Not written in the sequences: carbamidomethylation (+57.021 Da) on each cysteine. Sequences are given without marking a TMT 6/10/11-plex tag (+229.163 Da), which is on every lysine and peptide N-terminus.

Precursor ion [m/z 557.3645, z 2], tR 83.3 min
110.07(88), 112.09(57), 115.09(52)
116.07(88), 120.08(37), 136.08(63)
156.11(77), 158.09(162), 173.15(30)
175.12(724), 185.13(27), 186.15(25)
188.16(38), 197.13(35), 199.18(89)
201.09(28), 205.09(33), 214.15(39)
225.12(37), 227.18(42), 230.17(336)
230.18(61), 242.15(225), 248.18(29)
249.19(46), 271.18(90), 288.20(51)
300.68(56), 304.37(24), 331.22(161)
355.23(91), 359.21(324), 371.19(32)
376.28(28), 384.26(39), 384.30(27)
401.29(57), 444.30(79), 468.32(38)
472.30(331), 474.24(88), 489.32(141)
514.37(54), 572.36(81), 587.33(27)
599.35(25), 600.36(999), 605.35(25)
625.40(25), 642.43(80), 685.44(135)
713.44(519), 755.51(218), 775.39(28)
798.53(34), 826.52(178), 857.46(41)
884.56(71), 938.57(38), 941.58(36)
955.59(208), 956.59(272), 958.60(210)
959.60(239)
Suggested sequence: EIQILLR (probable); EIQLLLR (unlikely)
Formula: C48[13C]4H93N12[15N]O13
Bond coverage: 6 of 6
Neutral mass: 1112.714 Da
Residues whose order the peaks leave open: none
Assignments, taking the likeliest candidate: 600.36 is b3 | 175.12 is y1 | 713.44 is b4 | 230.17 is cleaved tag | 472.30 is b2 | 359.21 is b1 | 242.15 is internal-IQ | 755.51 is y6 | 826.52 is b5 | 158.09 is y1-NH3 | 331.22 is a1 | 685.44 is a4 | 355.23 is internal-IQI | 271.18 is y2-NH3 | 199.18 is internal-IL-CO | 572.36 is a3 | 642.43 is y5 | 444.30 is a2 | 401.29 is y3 | 112.09 is imm(R-NH3) | 514.37 is y4 | 288.20 is y2 | 227.18 is internal-IL | 384.26 is y3-NH3 | 214.15 is internal-IQ-CO | 468.32 is internal-IQIL | 798.53 is a5 | 625.40 is y5-NH3

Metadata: Material from Homo sapiens was analysed. Sample conditions: run type: fraction series; material: cells; fraction: 5. Proteins were proteolysed with trypsin. Spectra were recorded on Q Exactive HF using HCD fragmentation.